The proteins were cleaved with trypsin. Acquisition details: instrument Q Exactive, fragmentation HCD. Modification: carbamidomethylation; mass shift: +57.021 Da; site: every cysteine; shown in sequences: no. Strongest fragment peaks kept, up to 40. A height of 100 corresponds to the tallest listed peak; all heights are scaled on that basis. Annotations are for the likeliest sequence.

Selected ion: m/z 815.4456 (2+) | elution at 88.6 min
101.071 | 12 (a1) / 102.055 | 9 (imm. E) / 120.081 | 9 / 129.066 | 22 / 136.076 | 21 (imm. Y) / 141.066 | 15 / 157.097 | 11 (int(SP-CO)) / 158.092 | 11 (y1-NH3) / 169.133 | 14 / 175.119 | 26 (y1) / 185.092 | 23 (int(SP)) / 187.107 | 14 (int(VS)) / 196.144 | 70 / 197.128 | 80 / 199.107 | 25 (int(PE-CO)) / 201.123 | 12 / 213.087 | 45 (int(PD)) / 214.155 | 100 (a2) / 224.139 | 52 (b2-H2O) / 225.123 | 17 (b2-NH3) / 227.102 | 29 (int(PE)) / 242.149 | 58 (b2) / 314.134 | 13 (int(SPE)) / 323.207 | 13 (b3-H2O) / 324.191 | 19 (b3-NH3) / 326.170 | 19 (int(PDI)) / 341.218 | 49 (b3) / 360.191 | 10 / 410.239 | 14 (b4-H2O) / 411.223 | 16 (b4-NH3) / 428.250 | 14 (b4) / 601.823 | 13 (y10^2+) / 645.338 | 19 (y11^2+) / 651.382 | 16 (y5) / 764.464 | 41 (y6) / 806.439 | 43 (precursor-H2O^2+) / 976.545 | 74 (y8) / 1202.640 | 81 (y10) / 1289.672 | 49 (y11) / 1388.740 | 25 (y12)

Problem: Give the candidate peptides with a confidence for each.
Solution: QLVSPEPDIYTIVR (confidence 0.99)

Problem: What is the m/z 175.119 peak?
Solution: The m/z 175.119 peak is y1, meaning the last residue (R), charge 1+.

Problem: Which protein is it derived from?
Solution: BMA-PPM-1 (bma-ppm-1.a, A0A1U7F423), residues 225 to 238.